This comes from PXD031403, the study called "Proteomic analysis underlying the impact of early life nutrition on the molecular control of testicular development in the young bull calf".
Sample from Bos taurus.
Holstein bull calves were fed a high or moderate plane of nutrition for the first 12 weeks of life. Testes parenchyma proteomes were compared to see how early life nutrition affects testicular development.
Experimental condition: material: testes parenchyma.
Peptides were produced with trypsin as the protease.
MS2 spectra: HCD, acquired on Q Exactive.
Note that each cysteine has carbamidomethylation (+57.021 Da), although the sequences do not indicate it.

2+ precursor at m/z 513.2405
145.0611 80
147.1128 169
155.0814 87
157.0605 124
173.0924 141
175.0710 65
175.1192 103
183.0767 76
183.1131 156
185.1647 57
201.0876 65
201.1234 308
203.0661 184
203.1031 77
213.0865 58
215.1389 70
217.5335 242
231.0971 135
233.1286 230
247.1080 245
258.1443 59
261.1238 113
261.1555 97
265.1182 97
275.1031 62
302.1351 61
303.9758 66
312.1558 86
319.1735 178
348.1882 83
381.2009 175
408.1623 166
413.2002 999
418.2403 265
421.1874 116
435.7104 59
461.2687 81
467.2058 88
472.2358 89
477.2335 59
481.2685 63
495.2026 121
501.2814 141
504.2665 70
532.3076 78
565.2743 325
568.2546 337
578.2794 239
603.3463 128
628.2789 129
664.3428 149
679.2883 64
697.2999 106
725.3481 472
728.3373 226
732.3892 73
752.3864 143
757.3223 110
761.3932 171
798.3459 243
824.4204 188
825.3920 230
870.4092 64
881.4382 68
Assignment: EAPYM(ox)VSGR
P(correct): 99%
Lower-ranked matches: none
Modifications: oxidation on M5; Elemental formula: C43H68N12O15S; Mass error: +1.6 ppm; Share of listed intensity explained: 35%; Organism: Bos taurus; Precursor neutral mass: 1024.466 Da
Assigned peaks: 413.2002 -> y7^2+, 565.2743 -> y5, 418.2403 -> y4, 825.3920 -> y7, 728.3373 -> y6, 319.1735 -> y3, 381.2009 -> y7-CH4SO^2+, 761.3932 -> y7-CH4SO, 408.1623 -> internal PYM(ox), 664.3428 -> y6-CH4SO, 501.2814 -> y5-CH4SO, 173.0924 -> a2, 175.1192 -> y1, 183.0767 -> b2-H2O, 201.0876 -> b2
Probably co-isolated: EYEAALNSK (2+, m/z 512.75): 147.1128 -> y1, 348.1882 -> y3, 461.2687 -> y4, 532.3076 -> y5, 603.3463 -> y6, 732.3892 -> y7